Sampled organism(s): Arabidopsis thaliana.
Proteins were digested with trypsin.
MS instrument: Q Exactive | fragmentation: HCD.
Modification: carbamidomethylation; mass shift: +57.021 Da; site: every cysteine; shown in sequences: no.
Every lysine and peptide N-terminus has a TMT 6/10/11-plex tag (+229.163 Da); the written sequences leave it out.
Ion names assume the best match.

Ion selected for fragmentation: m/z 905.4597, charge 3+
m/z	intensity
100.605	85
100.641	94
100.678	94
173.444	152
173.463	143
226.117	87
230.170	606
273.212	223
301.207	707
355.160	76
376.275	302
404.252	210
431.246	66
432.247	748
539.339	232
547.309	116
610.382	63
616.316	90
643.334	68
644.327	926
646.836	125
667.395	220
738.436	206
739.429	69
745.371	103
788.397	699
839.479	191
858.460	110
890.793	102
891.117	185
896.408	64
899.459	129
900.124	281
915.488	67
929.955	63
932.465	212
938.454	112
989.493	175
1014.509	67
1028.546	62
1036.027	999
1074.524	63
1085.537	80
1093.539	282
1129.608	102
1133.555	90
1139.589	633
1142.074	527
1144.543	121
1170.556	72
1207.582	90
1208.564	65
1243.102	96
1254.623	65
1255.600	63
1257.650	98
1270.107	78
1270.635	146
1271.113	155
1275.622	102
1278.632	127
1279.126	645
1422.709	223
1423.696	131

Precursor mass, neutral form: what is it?
2713.357 Da, from (m/z − 1.00728) × 3.

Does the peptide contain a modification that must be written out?
Yes, modified as follows: deamidation on N4.

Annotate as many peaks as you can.
  230.170 tag ion
  273.212 a1
  301.207 b1
  376.275 y1
  404.252 a2
  432.247 b2
  539.339 y2
  610.382 y3
  644.327 b4
  646.836 b9^2
  667.395 y4
  738.436 y5
  745.371 b5
  788.397 b12^2
  839.479 y6
  858.460 b6
  899.459 precursor-H2O^3
  938.454 b15^2
  989.493 b7
  1036.027 y17^2
  1093.539 y18^2
  1133.555 y19-NH3^2
  1139.589 y9
  1142.074 y19^2
  1207.582 y20^2
  1254.623 y10
  1422.709 y12

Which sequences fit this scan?
AMPN(deam)TLMFRPADGNETAGAYK - 0.99

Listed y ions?
y1, y2, y3, y4, y5, y6, y9, y10, y12, y17, y18, y19 and y20.

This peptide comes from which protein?
Transketolase-1, chloroplastic (TKL-1, Q8RWV0), residues 562 to 582 (shared; other genes: 1).

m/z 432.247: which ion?
Ion: b2. m/z: 432.247. Corresponds to the first 2 residues (AM), charge 1+.